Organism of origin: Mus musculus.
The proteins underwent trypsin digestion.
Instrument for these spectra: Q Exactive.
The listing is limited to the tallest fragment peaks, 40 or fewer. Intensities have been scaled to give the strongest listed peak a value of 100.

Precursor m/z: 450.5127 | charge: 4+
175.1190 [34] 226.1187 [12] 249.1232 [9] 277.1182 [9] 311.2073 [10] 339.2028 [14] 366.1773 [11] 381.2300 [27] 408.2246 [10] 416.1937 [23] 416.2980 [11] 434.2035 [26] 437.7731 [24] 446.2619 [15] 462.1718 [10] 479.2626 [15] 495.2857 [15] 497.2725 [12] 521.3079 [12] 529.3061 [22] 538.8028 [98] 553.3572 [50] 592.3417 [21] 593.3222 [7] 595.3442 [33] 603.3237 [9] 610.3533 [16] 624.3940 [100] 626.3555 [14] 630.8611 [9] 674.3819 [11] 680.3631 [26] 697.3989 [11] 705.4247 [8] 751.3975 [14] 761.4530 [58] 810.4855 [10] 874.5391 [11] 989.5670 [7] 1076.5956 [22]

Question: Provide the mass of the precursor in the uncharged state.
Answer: Result 1798.022 Da; calc: (m/z − 1.00728) × 4.

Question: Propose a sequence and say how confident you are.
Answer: LPGALSALSDLHAHKLR (prob. 99%)

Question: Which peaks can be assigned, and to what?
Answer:
  175.1190 y1
  226.1187 internal-PGA
  311.2073 a4
  339.2028 b4
  366.1773 internal-DLH
  381.2300 y6^2+
  416.2980 y3
  437.7731 y7^2+
  495.2857 y8^2+
  497.2725 internal-PGALSA
  521.3079 b6-H2O
  538.8028 y9^2+
  553.3572 y4
  592.3417 b7-H2O
  595.3442 y10^2+
  610.3533 b7
  624.3940 y5
  630.8611 y11^2+
  674.3819 y12^2+
  705.4247 b8-H2O
  761.4530 y6
  874.5391 y7
  989.5670 y8
  1076.5956 y9

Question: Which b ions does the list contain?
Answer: b4 and b7.

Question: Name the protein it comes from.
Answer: Hemoglobin subunit alpha (Hba, P01942), residues 77 to 93; the same sequence is also encoded elsewhere (other genes: 7).

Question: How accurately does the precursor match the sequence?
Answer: A theoretical m/z of 450.5126 puts the error at +0.2 ppm.

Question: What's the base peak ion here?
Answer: Identity of m/z 624.3940: y5 - the last 5 residues (AHKLR), charge 1+.